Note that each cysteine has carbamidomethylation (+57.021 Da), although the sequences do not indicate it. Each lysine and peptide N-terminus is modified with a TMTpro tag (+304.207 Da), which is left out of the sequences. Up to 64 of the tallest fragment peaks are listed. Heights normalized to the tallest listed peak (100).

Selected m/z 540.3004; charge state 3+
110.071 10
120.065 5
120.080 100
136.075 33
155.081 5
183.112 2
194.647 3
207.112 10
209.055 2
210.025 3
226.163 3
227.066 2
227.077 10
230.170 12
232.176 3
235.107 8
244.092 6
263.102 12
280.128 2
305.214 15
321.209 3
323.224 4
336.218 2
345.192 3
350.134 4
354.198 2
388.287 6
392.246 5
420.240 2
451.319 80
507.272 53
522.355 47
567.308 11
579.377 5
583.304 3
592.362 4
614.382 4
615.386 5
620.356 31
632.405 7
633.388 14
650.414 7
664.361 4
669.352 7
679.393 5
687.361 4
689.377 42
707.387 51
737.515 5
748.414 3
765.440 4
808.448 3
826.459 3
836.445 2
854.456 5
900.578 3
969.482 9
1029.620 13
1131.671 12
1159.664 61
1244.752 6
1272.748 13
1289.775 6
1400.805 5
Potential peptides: {"SDLSFDQAK": "very high, 99%"}
Molecular formula: C59[13C]14H117N13[15N]4O23
Mass error: -4.0 ppm
Bond coverage: 8 of 8
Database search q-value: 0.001
Stretches of unproven order: none
Assigned peaks:
110.071 10 unassigned
120.065 5 unassigned
120.080 100 imm. F
136.075 33 unassigned
155.081 5 unassigned
183.112 2 unassigned
194.647 3 unassigned
207.112 10 internal SF-CO
209.055 2 unassigned
210.025 3 unassigned
226.163 3 y1++
227.066 2 unassigned
227.077 10 unassigned
230.170 12 unassigned
232.176 3 unassigned
235.107 8 internal SF
244.092 6 internal DQ
263.102 12 internal FD
280.128 2 unassigned
305.214 15 intact tag
321.209 3 unassigned
323.224 4 unassigned
336.218 2 unassigned
345.192 3 unassigned
350.134 4 internal SFD
354.198 2 unassigned
388.287 6 unassigned
392.246 5 b1
420.240 2 unassigned
451.319 80 y1
507.272 53 b2
522.355 47 y2
567.308 11 unassigned
579.377 5 unassigned
583.304 3 unassigned
592.362 4 a3
614.382 4 unassigned
615.386 5 unassigned
620.356 31 b3
632.405 7 y3-H2O
633.388 14 y3-NH3
650.414 7 y3
664.361 4 unassigned
669.352 7 unassigned
679.393 5 a4
687.361 4 unassigned
689.377 42 b4-H2O
707.387 51 b4
737.515 5 unassigned
748.414 3 y4-NH3
765.440 4 y4
808.448 3 unassigned
826.459 3 a5
836.445 2 b5-H2O
854.456 5 b5
900.578 3 unassigned
969.482 9 b6
1029.620 13 unassigned
1131.671 12 unassigned
1159.664 61 unassigned
1244.752 6 unassigned
1272.748 13 unassigned
1289.775 6 unassigned
1400.805 5 unassigned

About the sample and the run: The protease used was trypsin. Acquisition instrument: Orbitrap Exploris 480. Fragments with a clear isotope pattern were recalculated as singly charged ions.